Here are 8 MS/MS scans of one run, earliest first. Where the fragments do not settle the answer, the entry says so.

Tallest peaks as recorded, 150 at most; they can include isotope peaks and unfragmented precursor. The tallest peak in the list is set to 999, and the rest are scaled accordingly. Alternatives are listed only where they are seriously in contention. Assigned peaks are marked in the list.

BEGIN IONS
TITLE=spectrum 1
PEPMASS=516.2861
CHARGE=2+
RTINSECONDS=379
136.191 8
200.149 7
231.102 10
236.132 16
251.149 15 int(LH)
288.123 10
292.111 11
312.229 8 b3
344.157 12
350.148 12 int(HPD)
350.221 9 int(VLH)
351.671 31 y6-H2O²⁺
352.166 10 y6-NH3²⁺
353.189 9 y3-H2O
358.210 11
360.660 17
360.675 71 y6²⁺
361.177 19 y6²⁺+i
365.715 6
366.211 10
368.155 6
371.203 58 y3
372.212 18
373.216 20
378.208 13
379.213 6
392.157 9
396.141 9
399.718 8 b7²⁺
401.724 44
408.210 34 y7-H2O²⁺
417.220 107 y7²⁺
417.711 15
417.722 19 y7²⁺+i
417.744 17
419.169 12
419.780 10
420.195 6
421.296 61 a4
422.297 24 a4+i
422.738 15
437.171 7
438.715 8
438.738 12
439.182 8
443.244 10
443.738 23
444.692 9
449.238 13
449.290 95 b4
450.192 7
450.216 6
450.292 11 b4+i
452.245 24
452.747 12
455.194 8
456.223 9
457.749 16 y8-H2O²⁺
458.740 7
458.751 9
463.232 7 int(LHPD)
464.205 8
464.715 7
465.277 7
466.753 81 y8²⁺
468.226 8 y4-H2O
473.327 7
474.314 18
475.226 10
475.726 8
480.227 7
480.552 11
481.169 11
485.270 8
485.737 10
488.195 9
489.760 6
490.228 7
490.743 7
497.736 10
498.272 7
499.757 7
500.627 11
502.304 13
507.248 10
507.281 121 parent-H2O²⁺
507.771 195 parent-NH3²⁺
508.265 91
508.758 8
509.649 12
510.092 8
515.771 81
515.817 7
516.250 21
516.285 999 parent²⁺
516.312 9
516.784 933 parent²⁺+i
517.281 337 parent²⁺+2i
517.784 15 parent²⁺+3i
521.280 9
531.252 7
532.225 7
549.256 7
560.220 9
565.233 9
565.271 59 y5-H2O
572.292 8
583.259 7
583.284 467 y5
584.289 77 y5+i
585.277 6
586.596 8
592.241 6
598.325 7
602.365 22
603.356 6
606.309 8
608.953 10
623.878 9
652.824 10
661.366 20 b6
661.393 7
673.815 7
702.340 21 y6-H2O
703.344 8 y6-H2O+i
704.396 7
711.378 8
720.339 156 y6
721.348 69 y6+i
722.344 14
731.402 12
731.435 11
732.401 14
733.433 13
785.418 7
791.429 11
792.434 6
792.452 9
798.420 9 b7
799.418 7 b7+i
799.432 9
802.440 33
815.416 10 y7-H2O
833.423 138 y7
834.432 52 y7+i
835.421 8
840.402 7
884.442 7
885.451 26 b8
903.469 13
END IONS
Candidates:
#1 VVLHPDHSK: secure
Error: +1.6 ppm
Protein: Haptoglobin (HP, Q2TBU0)
Order not shown by the fragments: P5-D6
Another precursor seems to contribute: ETAEEVKAR, 2+, precursor 516.77. Ions: b5 560.220, y5 602.365, y6 731.402, y7 802.440

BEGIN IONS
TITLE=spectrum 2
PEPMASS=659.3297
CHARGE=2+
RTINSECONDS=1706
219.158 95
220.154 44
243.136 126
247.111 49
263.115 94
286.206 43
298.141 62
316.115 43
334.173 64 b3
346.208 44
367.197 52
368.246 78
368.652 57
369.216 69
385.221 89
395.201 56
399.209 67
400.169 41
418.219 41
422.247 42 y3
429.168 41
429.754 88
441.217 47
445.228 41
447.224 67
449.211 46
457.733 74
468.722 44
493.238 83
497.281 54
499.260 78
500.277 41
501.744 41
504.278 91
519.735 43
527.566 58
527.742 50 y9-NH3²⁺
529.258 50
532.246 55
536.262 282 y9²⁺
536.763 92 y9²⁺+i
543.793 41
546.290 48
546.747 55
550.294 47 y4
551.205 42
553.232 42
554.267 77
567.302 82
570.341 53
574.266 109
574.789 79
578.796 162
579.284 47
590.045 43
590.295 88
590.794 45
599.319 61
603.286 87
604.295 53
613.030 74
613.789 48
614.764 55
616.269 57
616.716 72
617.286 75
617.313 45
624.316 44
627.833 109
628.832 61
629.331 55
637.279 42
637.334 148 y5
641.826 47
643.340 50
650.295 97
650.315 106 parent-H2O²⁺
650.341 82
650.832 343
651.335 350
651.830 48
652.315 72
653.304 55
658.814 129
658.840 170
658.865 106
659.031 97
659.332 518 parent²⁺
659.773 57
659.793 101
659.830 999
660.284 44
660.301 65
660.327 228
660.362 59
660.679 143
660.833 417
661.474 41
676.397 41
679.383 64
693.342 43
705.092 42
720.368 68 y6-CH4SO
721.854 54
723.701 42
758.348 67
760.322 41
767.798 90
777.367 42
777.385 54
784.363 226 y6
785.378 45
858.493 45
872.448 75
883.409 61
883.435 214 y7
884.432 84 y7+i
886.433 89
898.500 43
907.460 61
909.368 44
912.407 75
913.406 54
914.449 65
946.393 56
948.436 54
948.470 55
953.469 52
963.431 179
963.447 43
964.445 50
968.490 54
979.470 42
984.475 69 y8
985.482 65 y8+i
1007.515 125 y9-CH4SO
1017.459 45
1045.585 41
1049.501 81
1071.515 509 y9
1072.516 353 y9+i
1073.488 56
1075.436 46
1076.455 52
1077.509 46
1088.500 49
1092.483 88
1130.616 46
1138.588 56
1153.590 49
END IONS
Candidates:
#1 FVSTVM[Oxidation]SQFQK: secure
Error: +1.0 ppm
Protein: Integrin subunit alpha M (ITGAM, A0AAA9TSI5)
Order not shown by the fragments: F1-V2, F9-K11

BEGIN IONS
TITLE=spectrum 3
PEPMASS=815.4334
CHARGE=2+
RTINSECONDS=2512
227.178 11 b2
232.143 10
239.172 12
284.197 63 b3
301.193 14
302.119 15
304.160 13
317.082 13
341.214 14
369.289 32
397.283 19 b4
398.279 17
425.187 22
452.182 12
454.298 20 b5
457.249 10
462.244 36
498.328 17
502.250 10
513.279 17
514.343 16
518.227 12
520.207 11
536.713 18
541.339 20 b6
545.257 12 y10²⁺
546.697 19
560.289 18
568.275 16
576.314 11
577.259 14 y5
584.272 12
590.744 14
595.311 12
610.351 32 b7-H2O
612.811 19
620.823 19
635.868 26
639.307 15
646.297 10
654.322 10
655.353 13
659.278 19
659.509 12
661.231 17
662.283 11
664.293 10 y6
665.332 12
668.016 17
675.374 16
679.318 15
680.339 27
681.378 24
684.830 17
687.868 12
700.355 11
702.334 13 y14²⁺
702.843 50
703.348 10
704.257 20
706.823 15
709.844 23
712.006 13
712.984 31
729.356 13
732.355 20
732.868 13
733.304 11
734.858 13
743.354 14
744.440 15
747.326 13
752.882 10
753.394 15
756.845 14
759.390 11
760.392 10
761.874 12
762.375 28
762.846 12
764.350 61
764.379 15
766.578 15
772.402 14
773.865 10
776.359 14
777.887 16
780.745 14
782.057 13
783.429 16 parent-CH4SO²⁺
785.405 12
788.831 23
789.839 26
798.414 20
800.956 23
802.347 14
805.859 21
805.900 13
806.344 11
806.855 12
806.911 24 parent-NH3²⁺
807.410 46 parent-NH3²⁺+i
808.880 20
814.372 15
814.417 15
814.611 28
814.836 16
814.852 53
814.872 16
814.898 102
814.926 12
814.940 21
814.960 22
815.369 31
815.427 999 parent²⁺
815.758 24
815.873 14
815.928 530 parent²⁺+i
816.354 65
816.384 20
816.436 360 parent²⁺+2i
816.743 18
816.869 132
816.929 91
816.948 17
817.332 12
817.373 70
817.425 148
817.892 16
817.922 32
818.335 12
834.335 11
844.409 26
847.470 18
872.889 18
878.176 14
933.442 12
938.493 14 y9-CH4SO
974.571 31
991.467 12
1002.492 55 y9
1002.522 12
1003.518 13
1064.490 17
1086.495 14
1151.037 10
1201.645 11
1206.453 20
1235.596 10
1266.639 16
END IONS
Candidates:
#1 IIGLGSSPQISM[Oxidation]EGPK: probable
Error: +4.8 ppm
Protein: Butyrophilin like 2 (BTNL2, F6RVV2)
Order not shown by the fragments: P8-I10, M12-K16

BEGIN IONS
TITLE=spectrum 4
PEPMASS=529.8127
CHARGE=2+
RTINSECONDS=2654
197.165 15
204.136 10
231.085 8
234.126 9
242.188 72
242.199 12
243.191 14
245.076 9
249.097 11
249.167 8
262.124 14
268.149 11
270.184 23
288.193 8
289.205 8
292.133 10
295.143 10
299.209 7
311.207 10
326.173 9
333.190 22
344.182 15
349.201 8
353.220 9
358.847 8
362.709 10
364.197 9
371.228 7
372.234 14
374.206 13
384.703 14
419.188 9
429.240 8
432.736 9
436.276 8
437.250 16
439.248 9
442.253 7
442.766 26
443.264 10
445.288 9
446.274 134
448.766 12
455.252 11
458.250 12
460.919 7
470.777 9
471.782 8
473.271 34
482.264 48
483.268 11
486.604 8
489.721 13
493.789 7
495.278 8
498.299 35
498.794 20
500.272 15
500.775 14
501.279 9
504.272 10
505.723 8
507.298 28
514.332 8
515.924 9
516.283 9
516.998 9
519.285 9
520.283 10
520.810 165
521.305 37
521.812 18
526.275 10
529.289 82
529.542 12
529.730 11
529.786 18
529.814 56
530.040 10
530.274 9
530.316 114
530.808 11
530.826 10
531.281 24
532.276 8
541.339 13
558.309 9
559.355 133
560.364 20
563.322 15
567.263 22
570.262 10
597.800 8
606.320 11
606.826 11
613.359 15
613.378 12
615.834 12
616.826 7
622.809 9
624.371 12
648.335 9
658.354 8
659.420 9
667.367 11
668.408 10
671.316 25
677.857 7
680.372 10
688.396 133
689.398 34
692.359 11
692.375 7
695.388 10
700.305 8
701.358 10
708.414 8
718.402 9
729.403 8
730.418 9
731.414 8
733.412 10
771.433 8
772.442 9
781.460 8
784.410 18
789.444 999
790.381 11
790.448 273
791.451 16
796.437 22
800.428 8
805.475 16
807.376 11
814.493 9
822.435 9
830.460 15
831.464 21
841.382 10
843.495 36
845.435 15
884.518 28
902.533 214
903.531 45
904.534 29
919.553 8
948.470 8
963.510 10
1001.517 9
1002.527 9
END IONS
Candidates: no confident match

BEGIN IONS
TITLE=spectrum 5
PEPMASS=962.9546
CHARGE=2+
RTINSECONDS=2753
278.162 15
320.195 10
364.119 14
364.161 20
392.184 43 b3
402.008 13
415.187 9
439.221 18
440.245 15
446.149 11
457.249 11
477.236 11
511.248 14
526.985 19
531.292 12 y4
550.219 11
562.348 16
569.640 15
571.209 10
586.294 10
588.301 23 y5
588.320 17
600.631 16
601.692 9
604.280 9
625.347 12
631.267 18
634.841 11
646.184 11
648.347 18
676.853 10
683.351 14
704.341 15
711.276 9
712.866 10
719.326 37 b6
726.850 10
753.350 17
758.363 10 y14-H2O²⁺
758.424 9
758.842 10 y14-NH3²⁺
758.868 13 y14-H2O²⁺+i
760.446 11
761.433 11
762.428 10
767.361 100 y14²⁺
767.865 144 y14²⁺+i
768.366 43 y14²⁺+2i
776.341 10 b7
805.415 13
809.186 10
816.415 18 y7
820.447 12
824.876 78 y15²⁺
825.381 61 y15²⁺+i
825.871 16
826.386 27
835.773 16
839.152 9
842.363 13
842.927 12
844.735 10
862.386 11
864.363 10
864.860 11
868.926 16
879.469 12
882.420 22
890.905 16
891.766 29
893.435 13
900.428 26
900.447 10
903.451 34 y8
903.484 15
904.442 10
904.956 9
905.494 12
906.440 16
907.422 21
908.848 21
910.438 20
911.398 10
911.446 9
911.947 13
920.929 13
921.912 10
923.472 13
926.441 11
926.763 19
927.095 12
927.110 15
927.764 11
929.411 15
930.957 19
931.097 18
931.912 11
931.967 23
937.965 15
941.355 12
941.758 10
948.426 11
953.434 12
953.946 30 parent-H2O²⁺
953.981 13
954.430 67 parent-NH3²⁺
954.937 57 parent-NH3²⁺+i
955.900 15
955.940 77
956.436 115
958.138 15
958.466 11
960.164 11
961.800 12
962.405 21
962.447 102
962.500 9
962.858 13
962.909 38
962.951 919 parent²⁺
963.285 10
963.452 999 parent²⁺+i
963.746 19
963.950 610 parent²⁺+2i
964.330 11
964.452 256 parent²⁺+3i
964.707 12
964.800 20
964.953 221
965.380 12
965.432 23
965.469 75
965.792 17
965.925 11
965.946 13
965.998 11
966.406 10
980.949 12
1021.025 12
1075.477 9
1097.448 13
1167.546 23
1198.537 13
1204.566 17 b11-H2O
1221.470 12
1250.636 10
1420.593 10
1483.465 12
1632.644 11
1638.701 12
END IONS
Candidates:
#1 LYDPTEGM[Oxidation]VSIDGQDIR: probable
Error: +3.2 ppm
Protein: ATP binding cassette subfamily B member 1 (ABCB1, A0A3Q1MAB2)
Order not shown by the fragments: L1-Y2, P4-E6, M8-V9, I11-D12, Q14-R17

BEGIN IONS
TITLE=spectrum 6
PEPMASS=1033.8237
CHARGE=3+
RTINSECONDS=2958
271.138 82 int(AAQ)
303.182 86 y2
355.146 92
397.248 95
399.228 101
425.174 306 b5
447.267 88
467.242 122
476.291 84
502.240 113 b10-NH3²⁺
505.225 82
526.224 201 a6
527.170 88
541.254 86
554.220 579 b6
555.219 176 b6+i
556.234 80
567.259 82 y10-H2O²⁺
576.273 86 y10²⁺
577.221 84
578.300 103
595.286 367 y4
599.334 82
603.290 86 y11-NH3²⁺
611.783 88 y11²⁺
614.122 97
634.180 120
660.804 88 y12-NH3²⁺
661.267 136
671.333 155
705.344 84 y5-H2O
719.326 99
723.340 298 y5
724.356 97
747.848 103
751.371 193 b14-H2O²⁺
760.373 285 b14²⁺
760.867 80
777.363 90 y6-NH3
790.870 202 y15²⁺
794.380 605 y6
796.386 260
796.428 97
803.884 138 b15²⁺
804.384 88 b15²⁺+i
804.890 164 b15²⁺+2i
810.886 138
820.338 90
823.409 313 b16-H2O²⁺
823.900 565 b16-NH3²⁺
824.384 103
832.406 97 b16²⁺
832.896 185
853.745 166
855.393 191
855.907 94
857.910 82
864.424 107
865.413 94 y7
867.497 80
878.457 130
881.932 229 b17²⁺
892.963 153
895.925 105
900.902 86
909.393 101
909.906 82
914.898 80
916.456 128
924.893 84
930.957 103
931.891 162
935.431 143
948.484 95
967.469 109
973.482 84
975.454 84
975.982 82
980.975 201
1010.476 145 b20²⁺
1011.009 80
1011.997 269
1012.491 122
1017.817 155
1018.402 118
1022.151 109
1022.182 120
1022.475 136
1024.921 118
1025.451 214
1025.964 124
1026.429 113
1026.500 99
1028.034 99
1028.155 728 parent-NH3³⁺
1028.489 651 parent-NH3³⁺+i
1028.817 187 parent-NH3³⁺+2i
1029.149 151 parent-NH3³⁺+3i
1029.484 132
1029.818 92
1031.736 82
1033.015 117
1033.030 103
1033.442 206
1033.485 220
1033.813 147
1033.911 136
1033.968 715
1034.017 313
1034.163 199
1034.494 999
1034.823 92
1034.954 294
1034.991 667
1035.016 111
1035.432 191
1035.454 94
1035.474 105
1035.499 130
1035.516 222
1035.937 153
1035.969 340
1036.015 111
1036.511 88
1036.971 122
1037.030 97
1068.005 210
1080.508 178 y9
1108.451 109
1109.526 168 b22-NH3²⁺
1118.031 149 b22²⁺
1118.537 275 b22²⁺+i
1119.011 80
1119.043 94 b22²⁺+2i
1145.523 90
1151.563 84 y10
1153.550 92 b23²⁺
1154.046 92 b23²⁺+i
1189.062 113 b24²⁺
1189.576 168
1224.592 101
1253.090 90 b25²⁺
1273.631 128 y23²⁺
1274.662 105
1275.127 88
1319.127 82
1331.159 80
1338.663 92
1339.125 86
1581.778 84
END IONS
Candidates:
#1 [Gln->pyro-Glu]-QGGQAEPLQKEELQSGVDAANTAAQEYQR: secure
Error: -1.6 ppm
Protein: Ras GTPase-activating-like protein IQGAP1 (IQGAP1, A0A3Q1MIB0)
Order not shown by the fragments: Q1-A5, P7-Q14, N21-T22, E26-Y27, Q28-R29

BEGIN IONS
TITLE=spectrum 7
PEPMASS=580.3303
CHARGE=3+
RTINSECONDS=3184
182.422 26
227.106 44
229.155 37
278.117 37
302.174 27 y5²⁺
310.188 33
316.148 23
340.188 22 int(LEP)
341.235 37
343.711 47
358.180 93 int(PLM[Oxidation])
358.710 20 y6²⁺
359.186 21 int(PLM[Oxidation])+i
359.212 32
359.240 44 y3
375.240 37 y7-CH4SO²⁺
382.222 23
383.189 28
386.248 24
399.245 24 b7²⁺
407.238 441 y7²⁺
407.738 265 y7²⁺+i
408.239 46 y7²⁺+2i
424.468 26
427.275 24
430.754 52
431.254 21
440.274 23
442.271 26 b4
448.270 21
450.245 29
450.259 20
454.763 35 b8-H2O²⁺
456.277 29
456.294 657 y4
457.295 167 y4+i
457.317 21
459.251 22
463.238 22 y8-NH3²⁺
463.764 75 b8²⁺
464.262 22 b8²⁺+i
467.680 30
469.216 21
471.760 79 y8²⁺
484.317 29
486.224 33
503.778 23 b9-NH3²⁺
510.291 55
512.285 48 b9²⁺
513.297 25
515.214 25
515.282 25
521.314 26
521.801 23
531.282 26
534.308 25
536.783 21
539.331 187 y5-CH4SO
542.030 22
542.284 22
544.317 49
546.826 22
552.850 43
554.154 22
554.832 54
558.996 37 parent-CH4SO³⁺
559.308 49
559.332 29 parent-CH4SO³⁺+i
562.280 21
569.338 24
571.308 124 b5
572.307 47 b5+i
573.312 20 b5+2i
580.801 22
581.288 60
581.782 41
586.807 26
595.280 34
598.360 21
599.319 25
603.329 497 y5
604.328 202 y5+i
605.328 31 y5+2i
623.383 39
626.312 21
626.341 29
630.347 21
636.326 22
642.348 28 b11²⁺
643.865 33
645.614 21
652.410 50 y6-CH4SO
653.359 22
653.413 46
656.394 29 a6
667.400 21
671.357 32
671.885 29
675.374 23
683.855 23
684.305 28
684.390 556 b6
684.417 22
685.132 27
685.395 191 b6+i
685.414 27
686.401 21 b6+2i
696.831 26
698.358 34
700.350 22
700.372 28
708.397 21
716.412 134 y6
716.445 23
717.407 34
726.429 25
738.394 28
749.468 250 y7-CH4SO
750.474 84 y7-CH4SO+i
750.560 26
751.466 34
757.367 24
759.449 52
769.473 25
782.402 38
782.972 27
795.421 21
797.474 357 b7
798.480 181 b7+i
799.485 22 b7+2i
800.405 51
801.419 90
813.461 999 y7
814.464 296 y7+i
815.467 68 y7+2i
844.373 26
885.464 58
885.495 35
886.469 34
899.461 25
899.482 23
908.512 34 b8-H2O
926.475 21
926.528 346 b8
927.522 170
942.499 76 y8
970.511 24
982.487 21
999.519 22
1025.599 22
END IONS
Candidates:
#1 LKEAELLEPLM[Oxidation]PAIR: secure
Error: -0.5 ppm
Protein: Coatomer subunit beta (COPB1, A0JN39)
Order not shown by the fragments: L1-A4, A13-R15

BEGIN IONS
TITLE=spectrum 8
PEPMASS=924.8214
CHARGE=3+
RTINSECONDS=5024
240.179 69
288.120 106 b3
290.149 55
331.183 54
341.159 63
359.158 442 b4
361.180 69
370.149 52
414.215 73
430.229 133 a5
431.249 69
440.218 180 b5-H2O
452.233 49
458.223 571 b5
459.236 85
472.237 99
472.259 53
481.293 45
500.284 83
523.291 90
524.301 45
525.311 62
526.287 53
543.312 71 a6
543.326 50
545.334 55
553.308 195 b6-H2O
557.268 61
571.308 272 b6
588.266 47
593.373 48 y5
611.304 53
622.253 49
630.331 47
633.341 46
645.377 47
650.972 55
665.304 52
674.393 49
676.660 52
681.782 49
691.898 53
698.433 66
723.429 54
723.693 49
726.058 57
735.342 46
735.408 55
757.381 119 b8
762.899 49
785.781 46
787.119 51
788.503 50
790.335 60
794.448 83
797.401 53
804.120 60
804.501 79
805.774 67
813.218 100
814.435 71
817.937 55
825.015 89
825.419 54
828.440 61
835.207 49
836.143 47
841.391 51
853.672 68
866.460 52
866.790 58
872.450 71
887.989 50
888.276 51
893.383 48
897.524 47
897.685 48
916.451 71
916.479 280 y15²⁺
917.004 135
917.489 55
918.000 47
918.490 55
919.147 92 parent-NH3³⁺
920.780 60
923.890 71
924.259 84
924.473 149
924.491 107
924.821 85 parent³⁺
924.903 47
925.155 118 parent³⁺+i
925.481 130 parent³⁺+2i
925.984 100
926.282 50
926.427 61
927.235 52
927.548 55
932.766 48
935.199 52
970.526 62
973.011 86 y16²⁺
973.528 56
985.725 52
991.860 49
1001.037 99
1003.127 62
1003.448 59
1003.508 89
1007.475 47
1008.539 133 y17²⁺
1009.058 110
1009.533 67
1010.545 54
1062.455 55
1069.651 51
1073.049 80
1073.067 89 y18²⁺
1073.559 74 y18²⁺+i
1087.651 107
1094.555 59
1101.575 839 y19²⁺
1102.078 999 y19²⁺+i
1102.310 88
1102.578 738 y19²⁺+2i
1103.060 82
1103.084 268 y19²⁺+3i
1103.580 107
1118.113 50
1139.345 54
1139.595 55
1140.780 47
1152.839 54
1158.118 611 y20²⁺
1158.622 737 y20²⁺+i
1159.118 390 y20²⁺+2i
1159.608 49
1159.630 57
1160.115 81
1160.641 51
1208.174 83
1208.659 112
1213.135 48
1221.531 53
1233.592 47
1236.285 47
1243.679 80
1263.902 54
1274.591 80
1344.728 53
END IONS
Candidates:
#1 SAEAVLGEALTDFSLRLYQDFSVLK: probable
Error: +1.5 ppm
Order not shown by the fragments: S1-E3, T11-D20, F21-K25

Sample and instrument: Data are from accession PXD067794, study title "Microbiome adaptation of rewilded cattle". The sample under study is from Bos taurus. Experimental condition: material: feces; setting: rewilded free-ranging herd, forest and coastal foraging; extract: microbial cell protein, in-gel tryptic digest. Enzyme: trypsin. MS/MS acquired on timsTOF Pro.